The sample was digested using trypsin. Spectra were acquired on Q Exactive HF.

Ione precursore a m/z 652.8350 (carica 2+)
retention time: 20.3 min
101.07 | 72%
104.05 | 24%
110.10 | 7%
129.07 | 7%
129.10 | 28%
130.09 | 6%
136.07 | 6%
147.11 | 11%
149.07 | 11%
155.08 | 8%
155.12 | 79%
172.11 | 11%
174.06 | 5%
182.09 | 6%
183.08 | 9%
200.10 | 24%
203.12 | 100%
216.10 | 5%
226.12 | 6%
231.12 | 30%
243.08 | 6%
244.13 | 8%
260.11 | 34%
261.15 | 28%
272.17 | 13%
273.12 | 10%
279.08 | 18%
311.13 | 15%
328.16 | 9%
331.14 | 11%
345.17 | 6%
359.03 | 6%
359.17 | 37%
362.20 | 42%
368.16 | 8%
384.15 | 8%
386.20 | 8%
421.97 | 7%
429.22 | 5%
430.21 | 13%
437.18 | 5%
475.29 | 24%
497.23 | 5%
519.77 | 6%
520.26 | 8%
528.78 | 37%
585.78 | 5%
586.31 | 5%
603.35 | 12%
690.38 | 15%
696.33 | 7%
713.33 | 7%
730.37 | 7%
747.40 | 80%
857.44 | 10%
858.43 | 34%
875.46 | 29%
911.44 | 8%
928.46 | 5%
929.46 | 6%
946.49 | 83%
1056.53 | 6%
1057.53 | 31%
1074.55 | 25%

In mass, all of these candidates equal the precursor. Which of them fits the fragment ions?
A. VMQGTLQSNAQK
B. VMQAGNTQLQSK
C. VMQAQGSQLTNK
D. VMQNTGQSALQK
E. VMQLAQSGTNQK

Best fit: C
Count the b and y ions that match: 5 for A, 10 for B, 13 for C, 5 for D and 5 for E.

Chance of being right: 99%
Peak labels:
  101.07 imm Q
  104.05 imm M
  129.10 y1-H2O
  130.09 y1-NH3
  147.11 y1
  172.11 int QA-CO
  200.10 int QA
  203.12 a2
  216.10 int SQ
  231.12 b2
  244.13 y2-NH3
  260.11 int MQ
  261.15 y2
  273.12 int QGS
  328.16 int QAQ
  331.14 int MQA
  345.17 y3-NH3
  359.17 b3
  362.20 y3
  386.20 int GSQL
  429.22 y8-H2O²⁺
  430.21 b4
  475.29 y4
  528.78 y10-H2O²⁺
  603.35 y5
  690.38 y6
  730.37 y7-NH3
  747.40 y7
  857.44 y8-H2O
  858.43 y8-NH3
  875.46 y8
  929.46 y9-NH3
  946.49 y9
  1056.53 y10-H2O
  1057.53 y10-NH3
  1074.55 y10